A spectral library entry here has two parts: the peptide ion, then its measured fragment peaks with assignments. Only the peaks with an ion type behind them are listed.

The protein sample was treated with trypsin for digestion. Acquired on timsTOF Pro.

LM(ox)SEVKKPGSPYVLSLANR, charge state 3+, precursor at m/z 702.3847
-----
473.278 (Intensität 9) <y4>
543.285 (Intensität 12) <y5-NH3>
560.311 (Intensität 62) <y5>
667.344 (Intensität 22) <b12++>
673.397 (Intensität 100) <y6>
681.051 (Intensität 14) <prec-CH4SO+++>
772.465 (Intensität 59) <y7>
814.977 (Intensität 17) <y15++>
914.014 (Intensität 12) <y17-H2O++>
935.530 (Intensität 56) <y8>
1056.529 (Intensität 15) <b10-NH3>
1845.015 (Intensität 74) <y17>
1992.056 (Intensität 18) <y18>
-----
Est. probability: 99%

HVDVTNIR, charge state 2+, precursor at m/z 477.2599
-----
209.137 (Intensität 3) <a2>
237.132 (Intensität 2) <b2>
271.172 (Intensität 5) <y2-NH3>
288.202 (Intensität 1) <y2>
298.136 (Intensität 3) <DVT-H2O internal>
316.149 (Intensität 5) <DVT internal>
329.179 (Intensität 1) <TNI internal>
334.147 (Intensität 5) <b3-H2O>
352.158 (Intensität 7) <b3>
385.220 (Intensität 8) <y3-NH3>
402.249 (Intensität 3) <y3>
415.216 (Intensität 3) <VDVT internal>
428.245 (Intensität 2) <VTNI internal>
430.188 (Intensität 5) <DVTN internal>
451.229 (Intensität 4) <b4>
468.750 (Intensität 1) <prec-NH3++>
486.264 (Intensität 3) <y4-NH3>
503.290 (Intensität 9) <y4>
534.267 (Intensität 2) <b5-H2O>
552.275 (Intensität 1) <b5>
585.339 (Intensität 5) <y5-NH3>
602.359 (Intensität 64) <y5>
648.311 (Intensität 2) <b6-H2O>
699.379 (Intensität 3) <y6-H2O>
700.357 (Intensität 6) <y6-NH3>
717.385 (Intensität 100) <y6>
798.448 (Intensität 2) <y7-H2O>
816.454 (Intensität 54) <y7>
-----
Est. probability: 99%

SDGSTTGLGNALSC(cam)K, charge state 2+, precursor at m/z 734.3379
-----
260.087 (Intensität 17) <b3>
394.172 (Intensität 8) <y3>
430.154 (Intensität 25) <b5-H2O>
507.262 (Intensität 9) <y4>
531.211 (Intensität 6) <b6-H2O>
549.219 (Intensität 20) <b6>
692.336 (Intensität 11) <y6>
749.363 (Intensität 83) <y7>
919.466 (Intensität 100) <y9>
944.388 (Intensität 7) <b11-NH3>
1020.507 (Intensität 30) <y10>
1057.466 (Intensität 8) <b12-NH3>
1121.578 (Intensität 16) <y11>
1208.582 (Intensität 6) <y12>
-----
Est. probability: 99%

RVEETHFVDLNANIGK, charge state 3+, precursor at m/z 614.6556
-----
317.216 (Intensität 1) <y3>
450.221 (Intensität 2) <b7++>
514.259 (Intensität 3) <b4>
557.270 (Intensität 5) <b9++>
597.299 (Intensität 1) <b5-H2O>
608.980 (Intensität 2) <prec-NH3+++>
616.342 (Intensität 1) <y6>
706.353 (Intensität 2) <b12++>
729.424 (Intensität 2) <y7>
752.371 (Intensität 7) <b6>
844.452 (Intensität 8) <y8>
943.525 (Intensität 5) <y9>
998.502 (Intensität 4) <b8>
1113.532 (Intensität 9) <b9>
1226.610 (Intensität 4) <b10>
1411.694 (Intensität 6) <b12>
1525.740 (Intensität 9) <b13>
1638.817 (Intensität 2) <b14>
1841.949 (Intensität 100) <prec>
-----
Est. probability: 99%

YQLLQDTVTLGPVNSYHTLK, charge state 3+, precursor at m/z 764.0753
-----
244.093 (Intensität 8) <QD internal>
275.102 (Intensität 11) <b2-NH3>
292.129 (Intensität 42) <b2>
405.215 (Intensität 10) <b3>
422.714 (Intensität 9) <y7-H2O++>
558.297 (Intensität 30) <y10++>
606.329 (Intensität 7) <y11-NH3++>
661.376 (Intensität 6) <y5>
665.369 (Intensität 16) <y12++>
714.887 (Intensität 9) <y13++>
748.400 (Intensität 7) <y6>
822.930 (Intensität 12) <y15++>
844.425 (Intensität 7) <b7-H2O>
862.442 (Intensität 40) <b7>
878.454 (Intensität 14) <y16-NH3++>
961.498 (Intensität 13) <b8>
1044.528 (Intensität 21) <b9-H2O>
1055.558 (Intensität 10) <y19-NH3++>
1058.564 (Intensität 90) <y9>
1115.588 (Intensität 49) <y10>
1116.585 (Intensität 51) <y10 iso1>
1157.617 (Intensität 17) <b10-H2O>
1232.664 (Intensität 8) <b11>
1329.713 (Intensität 9) <b12>
1772.913 (Intensität 37) <y16>
1886.014 (Intensität 56) <y17>
1999.090 (Intensität 100) <y18>
-----
Est. probability: 99%

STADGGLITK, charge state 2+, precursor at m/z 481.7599
-----
343.159 (Intensität 12) <DGGL internal>
361.242 (Intensität 6) <y3>
471.183 (Intensität 4) <b6-H2O>
531.342 (Intensität 7) <y5>
588.371 (Intensität 55) <y6>
703.395 (Intensität 89) <y7>
774.434 (Intensität 100) <y8>
-----
Est. probability: 99%